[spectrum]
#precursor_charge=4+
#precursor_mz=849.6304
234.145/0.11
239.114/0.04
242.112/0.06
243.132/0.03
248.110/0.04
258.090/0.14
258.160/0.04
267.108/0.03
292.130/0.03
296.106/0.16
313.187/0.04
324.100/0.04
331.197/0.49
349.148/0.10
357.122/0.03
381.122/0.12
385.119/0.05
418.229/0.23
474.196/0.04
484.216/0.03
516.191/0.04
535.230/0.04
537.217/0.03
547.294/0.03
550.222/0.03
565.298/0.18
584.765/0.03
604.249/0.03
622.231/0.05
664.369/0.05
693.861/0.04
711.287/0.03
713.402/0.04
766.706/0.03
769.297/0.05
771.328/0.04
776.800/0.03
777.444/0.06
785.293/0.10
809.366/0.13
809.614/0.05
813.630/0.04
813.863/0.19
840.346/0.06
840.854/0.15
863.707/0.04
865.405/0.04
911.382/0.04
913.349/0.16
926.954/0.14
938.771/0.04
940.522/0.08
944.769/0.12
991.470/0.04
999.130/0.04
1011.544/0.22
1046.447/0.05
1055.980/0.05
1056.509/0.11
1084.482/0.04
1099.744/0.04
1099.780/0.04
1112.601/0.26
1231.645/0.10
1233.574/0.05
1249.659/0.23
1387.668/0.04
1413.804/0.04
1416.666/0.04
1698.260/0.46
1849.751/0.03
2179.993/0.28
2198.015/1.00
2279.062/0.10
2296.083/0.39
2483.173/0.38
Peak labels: y2 +SK 234.145; y3 +P 331.197; y4 +S 418.229; y5 +F 565.298; y6 +V 664.369; y7 +L 777.444; y8 +Y 940.522; y9 +A 1011.544; y10 +T 1112.601; y11 +H 1249.659; y12^2+ +H 693.861; y16^2+ 926.954; y17^2+ +E 991.470; y18^2+ +E 1055.980; y19 +S 2198.015; y21 +WV 2483.173; y23^2+ +YQ 1387.668; y27^3+ 1084.482; b2 +(+57.02)-SP 242.112; b5 +C(+57.02)YG 622.231; b6 +Y 785.293; b7 +Q 913.349; b13^2+ 840.854; b22^3+ 911.382; y3-H2O 313.187; y5-H2O 547.294; y11-H2O 1231.645; y19-H2O 2179.993; y20-H2O 2279.062; y21-NH3^2+ 1233.574; precursor^2+ 1698.260; internal HT 239.114; internal PC(+57.02) 258.090; internal EH 267.108; internal YQ 292.130; internal C(+57.02)Y-CO 296.106; internal C(+57.02)Y 324.100; internal GYQ 349.148; internal C(+57.02)YG 381.122; internal GYQW 535.230; internal PC(+57.02)YGYQ 769.297
Proposed sequence: (+57.02)-SPC(+57.02)YGYQWVSEEHEEAHHTAYLVFSPSK
ID confidence: 80%
Alternatives: something unlisted (20%)

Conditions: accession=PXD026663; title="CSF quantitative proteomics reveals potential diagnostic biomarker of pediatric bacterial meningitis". The sample material stems from Homo sapiens. Conditions of this sample: material: cerebrospinal fluid. Proteins were digested with trypsin. The peptides were measured on Q Exactive. Fragments with a clear isotope pattern were recalculated as singly charged ions.